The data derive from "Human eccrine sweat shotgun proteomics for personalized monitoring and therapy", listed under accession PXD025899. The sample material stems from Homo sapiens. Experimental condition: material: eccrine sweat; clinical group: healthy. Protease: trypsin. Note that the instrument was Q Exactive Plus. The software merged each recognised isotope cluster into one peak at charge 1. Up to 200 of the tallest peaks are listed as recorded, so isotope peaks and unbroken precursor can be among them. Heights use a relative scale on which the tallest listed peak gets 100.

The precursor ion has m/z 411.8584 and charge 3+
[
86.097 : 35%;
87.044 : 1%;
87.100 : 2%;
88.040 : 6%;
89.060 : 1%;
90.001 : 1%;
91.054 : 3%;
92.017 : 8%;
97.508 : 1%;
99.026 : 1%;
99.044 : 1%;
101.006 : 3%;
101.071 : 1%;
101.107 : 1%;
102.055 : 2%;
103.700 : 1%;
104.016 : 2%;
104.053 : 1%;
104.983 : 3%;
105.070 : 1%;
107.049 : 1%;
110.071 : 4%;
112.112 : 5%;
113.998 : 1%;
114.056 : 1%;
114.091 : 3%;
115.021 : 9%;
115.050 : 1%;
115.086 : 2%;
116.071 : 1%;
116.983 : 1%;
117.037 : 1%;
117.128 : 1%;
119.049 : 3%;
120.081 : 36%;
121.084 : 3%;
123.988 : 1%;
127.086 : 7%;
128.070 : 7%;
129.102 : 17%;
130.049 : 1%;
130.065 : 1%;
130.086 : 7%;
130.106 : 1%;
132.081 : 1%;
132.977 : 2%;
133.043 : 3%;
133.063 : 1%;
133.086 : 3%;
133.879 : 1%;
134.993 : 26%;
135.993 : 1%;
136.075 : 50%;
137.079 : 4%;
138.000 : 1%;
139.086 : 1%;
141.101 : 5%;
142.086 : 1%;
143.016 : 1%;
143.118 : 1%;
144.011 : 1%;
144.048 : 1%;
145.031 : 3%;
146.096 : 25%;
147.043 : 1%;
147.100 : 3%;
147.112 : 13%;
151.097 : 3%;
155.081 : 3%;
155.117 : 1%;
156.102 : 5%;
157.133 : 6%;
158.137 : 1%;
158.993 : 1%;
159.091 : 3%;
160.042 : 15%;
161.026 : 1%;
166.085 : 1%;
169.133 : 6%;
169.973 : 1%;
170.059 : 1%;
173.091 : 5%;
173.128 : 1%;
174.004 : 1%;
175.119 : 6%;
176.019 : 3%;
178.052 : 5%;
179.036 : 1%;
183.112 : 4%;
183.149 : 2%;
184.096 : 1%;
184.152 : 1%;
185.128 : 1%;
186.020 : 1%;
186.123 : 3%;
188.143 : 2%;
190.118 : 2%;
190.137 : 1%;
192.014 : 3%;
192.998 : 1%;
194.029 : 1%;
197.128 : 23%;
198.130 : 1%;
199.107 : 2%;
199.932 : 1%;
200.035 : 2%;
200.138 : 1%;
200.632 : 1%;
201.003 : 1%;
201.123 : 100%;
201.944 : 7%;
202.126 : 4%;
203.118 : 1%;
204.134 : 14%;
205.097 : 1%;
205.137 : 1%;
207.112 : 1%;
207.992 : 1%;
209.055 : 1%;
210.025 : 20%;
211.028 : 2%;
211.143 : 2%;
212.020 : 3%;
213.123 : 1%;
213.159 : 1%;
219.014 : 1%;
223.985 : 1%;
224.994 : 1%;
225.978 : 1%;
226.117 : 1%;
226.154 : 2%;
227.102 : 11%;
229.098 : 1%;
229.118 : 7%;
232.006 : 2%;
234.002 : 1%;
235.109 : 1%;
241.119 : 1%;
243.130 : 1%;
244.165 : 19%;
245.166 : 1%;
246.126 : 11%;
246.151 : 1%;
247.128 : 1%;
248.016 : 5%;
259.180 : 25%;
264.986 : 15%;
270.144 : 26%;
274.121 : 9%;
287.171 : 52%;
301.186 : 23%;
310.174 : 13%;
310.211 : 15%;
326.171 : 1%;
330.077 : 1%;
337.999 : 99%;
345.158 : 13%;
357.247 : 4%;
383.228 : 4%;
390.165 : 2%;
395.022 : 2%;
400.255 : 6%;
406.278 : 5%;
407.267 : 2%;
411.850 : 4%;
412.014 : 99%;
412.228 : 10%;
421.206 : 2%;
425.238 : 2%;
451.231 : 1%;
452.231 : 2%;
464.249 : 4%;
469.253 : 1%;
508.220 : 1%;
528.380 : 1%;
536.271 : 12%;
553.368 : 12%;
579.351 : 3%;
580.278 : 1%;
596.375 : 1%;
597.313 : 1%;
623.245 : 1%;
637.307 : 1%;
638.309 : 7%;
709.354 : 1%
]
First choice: C(+57.02)LAYDFYPGK
Chance of being right: 0.98
Backbone bonds with an ion: 8 of 9
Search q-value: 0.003
Species: Homo sapiens
Ions assigned: 86.097 -> immonium L/I; 87.100 -> immonium L/I 13C; 88.040 -> immonium D; 101.107 -> immonium K; 120.081 -> immonium F; 121.084 -> immonium F 13C; 129.102 -> y1-H2O; 130.086 -> y1-NH3; 133.043 -> a1; 136.075 -> immonium Y; 137.079 -> immonium Y 13C; 147.112 -> y1; 151.097 -> y3²⁺; 186.123 -> y2-H2O; 204.134 -> y2; 205.137 -> y2 13C; 246.126 -> a2; 247.128 -> a2 13C; 274.121 -> b2; 301.186 -> y3; 345.158 -> b3; 464.249 -> y4; 508.220 -> b4; 623.245 -> b5